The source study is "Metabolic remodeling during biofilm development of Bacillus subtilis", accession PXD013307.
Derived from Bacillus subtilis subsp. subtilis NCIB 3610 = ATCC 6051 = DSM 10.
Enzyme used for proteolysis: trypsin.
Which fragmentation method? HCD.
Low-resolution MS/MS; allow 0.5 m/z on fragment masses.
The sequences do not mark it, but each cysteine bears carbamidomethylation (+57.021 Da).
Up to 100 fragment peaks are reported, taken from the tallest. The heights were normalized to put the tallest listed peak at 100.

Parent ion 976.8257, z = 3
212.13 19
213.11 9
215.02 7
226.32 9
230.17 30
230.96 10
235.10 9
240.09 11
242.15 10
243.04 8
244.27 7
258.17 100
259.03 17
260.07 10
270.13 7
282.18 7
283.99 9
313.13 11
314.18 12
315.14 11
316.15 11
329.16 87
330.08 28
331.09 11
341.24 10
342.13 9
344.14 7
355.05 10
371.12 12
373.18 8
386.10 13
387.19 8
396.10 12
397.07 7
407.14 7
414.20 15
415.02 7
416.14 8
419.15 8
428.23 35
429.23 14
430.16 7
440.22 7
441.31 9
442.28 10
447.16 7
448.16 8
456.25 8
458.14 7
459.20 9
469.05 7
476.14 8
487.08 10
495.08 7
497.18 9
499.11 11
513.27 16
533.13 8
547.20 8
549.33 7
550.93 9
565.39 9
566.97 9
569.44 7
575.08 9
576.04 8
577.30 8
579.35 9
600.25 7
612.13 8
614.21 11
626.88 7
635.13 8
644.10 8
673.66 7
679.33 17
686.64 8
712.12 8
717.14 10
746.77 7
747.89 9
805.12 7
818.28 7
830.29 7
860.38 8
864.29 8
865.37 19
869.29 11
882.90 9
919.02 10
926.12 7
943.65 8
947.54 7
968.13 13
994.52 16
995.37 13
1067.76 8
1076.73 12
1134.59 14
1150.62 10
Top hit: AWALGYDGTGTVVASIDTGVEWNHPALK
How sure: very high, 99%
Mods: none
Chemical formula: C133H198N34O41
Calculated monoisotopic mass: 2927.4454 Da
Explained intensity: 36%
Bonds covered: 12 of 27
Protein's organism: Bacillus subtilis
Order not shown by the fragments: A1-W2, Y6-D7, G8-V12, V13-T18, G19-V20, P25-K28
Explained peaks:
y4+: 428.23
y5+: 565.39
y6+: 679.33
y7+: 865.37
y8+: 994.52
y10+: 1150.62
y16++: 869.29
y21++: 1076.73
b2+: 258.17
b3+: 329.16
b4+: 442.28
b5+: 499.11
b20++: 968.13
y2-H2O+: 242.15
y3-H2O+: 313.13
y3-NH3+: 314.18
b2-H2O+: 240.09
a2+: 230.17